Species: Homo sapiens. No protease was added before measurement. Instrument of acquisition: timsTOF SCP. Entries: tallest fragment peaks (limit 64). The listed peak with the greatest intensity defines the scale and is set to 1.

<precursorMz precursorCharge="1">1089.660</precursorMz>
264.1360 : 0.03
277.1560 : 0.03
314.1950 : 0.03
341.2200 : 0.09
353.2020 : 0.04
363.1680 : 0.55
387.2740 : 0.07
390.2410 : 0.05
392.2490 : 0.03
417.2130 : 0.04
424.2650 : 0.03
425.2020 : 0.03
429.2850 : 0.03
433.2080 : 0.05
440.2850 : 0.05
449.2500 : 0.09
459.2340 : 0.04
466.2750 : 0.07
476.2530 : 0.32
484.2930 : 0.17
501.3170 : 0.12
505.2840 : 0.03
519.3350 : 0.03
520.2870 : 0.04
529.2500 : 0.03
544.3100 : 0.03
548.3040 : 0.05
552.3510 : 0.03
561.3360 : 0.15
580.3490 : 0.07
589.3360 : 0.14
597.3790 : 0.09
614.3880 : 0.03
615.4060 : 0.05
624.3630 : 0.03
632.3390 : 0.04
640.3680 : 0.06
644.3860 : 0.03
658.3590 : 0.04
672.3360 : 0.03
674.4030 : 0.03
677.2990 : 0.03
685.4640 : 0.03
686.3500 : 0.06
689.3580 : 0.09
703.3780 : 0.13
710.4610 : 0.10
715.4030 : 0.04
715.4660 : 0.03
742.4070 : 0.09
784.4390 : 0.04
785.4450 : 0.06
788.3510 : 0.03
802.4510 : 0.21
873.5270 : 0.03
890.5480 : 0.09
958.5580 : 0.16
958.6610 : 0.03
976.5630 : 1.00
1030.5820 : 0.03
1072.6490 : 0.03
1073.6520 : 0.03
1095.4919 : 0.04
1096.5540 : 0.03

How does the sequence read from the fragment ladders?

The precursor at m/z 1089.660 with charge 1+ has a neutral mass of 1088.653 Da.

y series, C-terminal end first, starting from the mass of water plus a proton (19.018):
y? 387.2740: +368.2562 = a gap of unknown composition
y? 501.3170: +114.0430 = N
y? 890.5480: +389.2310 = a gap of unknown composition
Last y ion to MH+: 199.11 = a gap, perhaps A + Q

b ions read from the N-terminal end; the starting point is a proton (1.007):
b? 363.1680: +362.1607 = a gap of unknown composition
b? 476.2530: +113.0850 = L/I
b? 589.3360: +113.0830 = L/I
b? 703.3780: +114.0420 = N
b? 802.4510: +99.0730 = V
b? 958.5580: +156.1070 = R
Final b -> MH+ less water: 113.09 = L/I

b 363.1680 plus y 890.5480 differs from the neutral mass plus two protons by 163.05 = Y

These singly charged ions give only part of the sequence: (199.11 Da)YLLNVRL. Mass does not tell L from I, so L stands for either.

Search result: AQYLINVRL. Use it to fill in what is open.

The gap of 199.11 is AQ, calculated 199.096.
Peptide mass: 1088.634 Da (calculated).

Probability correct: 0.99
Matched peaks:
mz,ion
363.1680,b3
476.2530,b4
802.4510,b7
484.2930,y4-NH3
958.5580,b8
561.3360,a5
589.3360,b5
703.3780,b6
501.3170,y4
710.4610,y6-NH3
341.2200,internal LIN
890.5480,y7
597.3790,y5-NH3
387.2740,y3
686.3500,b6-NH3
440.2850,internal LINV
390.2410,internal YLI
784.4390,b7-H2O
873.5270,y7-NH3
277.1560,internal YL